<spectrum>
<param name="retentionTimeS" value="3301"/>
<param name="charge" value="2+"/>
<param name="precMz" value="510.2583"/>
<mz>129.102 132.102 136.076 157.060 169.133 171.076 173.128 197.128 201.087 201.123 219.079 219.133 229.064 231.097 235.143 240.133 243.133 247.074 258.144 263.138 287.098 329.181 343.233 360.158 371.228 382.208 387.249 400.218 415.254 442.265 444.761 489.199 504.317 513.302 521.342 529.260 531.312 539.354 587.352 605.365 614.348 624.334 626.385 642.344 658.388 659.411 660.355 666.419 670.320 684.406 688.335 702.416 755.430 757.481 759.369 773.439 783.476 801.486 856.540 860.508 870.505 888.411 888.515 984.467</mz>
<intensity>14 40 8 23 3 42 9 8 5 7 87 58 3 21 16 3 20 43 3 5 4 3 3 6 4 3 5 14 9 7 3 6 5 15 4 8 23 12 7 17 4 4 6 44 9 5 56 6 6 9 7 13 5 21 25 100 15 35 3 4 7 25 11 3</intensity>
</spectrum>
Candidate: DMLEKAAEL (0.99)
Mods: none | Elemental formula: C43H74N10O16S | Calculated mass: 1018.5005 Da | Matched intensity: 55% | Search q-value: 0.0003 | Protein match: PCI domain-containing protein 2 (PCID2, Q5JVF3) | Location: 136-144 | Taxon: Homo sapiens | Precursor neutral mass: 1018.502 Da | Residues whose order the peaks leave open: D1-M2, K5-A6
Peak identities: 773.439 is y7, 219.079 is a2, 660.355 is y6, 642.344 is y6-H2O, 247.074 is b2, 132.102 is y1, 888.411 is b8, 759.369 is b7, 531.312 is y5, 243.133 is y2-H2O, 513.302 is y5-H2O, 400.218 is internal-EKAA, 688.335 is b6, 442.265 is internal-LEKA, 670.320 is b6-H2O, 489.199 is b4, 360.158 is b3, 755.430 is y7-H2O, 201.087 is internal-AE, 371.228 is internal-LEK, 329.181 is internal-EKA, 240.133 is internal-EK-H2O, 258.144 is internal-EK, 229.064 is b2-H2O
Likely co-fragmented peptide: YVKLTPVSL, charge 2, m/z 510.31; its peaks: 219.133 is y2, 263.138 is b2, 415.254 is y4, 504.317 is b4, 605.365 is b5, 702.416 is b6, 757.481 is y7, 801.486 is b7, 888.515 is b8

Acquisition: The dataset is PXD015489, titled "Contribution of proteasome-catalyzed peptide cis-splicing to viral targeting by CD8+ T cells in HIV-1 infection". The sample is from Homo sapiens. Recorded for this sample: strain: C8166; material: T cell line cells; treatment: HIV-1 IIIB infection; extract: HLA class I-bound peptides (W6/32 immunoprecipitation). No protease digestion was performed before the peptides were measured. Acquisition was done on Orbitrap Fusion Lumos.